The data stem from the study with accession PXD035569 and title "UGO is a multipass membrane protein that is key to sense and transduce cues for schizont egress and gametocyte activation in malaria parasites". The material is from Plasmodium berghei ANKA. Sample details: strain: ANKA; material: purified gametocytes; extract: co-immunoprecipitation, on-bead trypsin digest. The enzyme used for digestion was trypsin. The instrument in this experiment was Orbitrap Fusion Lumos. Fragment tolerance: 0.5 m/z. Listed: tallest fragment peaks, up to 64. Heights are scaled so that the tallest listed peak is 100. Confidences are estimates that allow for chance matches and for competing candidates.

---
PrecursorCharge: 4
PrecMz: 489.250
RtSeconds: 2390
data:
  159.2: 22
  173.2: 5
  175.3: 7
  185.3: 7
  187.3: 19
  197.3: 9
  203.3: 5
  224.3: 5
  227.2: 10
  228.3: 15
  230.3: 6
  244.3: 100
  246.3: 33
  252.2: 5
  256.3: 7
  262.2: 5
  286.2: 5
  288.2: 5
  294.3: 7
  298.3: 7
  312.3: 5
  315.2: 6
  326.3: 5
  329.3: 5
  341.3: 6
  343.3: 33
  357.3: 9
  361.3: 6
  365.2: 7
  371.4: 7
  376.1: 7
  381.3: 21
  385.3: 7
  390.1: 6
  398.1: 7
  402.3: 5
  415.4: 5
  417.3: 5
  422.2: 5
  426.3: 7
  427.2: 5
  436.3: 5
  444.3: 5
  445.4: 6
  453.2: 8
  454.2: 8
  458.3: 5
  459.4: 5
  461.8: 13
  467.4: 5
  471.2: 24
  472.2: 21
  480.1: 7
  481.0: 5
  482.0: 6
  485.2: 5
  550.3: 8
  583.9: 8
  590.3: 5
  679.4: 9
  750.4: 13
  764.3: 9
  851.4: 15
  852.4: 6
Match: GETTTKAVDAETAEK[Carbamidomethyl]AFK - 70%; alternatively GETTTKAVDAETAE[Carbamidomethyl]KAFK - 15%
From protein: Immunoglobulin G-binding protein G (spg, P06654); Residues: 310-327; Measured neutral mass: 1952.971 Da
Assigned peaks under the best match: 288.2 [b3], 294.3 [y2], 365.2 [y3], 550.3 [y4], 583.9 [y10 2+], 679.4 [y5], 750.4 [y6], 851.4 [y7], 852.4 [y7 13C]